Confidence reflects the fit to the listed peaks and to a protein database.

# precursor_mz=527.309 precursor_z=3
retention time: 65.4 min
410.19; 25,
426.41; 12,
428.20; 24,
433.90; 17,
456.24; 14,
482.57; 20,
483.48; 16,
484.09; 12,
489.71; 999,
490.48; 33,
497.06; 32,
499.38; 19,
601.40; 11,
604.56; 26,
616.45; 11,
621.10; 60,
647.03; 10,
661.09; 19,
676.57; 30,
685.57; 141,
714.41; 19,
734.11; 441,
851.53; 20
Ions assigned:
* 621.10 = y_10 2+
* 685.57 = y_11 2+ +E
* 734.11 = y_12 2+ +P
* 489.71 = y_12 3+
* 676.57 = y_11-H2O 2+
Interpretation: IPEYLIHLQNVLK
Conf.: almost certain, 99%
Formula: C75H122N18O19
Calculated monoisotopic mass: 1578.9134 Da
Matched intensity: 83%
Bonds covered: 3 of 12
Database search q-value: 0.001
Order taken from the database: Y4-K13

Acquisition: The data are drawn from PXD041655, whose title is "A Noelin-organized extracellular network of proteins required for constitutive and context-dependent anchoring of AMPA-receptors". Species in the dataset: Mus musculus and Rattus norvegicus. Recorded for this sample: method: Orbitrap Elite, nanoLC-MS/MS, CID top-10, positive; genotype: wild type; treatment: affinity purification with anti-His-tag antibody. The proteins had been digested by trypsin. Fragmentation = CID. MS2 resolution: low (0.5 m/z tolerance).